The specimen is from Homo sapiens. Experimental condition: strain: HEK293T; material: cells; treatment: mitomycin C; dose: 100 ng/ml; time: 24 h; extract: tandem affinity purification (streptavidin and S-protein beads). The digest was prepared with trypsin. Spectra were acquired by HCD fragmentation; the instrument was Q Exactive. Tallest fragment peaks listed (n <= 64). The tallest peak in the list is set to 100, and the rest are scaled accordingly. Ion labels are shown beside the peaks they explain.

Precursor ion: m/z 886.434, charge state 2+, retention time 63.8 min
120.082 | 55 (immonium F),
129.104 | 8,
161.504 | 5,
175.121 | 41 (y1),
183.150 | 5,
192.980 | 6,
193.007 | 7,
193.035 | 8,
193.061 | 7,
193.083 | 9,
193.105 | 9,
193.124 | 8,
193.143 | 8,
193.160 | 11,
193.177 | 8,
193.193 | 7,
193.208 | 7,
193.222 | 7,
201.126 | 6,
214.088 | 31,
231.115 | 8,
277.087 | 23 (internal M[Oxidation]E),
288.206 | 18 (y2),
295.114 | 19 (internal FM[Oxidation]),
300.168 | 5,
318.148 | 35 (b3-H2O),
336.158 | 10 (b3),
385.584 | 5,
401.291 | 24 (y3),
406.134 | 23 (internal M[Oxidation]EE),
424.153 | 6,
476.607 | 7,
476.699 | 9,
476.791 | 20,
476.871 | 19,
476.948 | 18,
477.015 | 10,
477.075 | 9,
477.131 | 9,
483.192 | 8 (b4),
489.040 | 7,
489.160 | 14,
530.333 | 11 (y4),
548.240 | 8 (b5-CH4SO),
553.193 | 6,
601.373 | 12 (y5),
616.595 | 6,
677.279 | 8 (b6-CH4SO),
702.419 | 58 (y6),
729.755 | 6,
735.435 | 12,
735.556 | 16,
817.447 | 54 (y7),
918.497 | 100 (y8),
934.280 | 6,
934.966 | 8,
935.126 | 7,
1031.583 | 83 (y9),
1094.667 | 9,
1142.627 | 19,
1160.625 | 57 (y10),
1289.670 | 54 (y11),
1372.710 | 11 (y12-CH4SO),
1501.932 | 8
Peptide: STFM[Oxidation]EELTDTAEIIR
Confidence in the match: 0.99
Mods: oxidation on M4
Chemical formula: C75H122N18O29S
Monoisotopic mass: 1770.8346 Da
Intensity explained: 64%
Cleavages seen: 12 of 14
Protein's organism: Homo sapiens
Observed mass: 1770.853 Da
Stretches of unproven order: S1-F3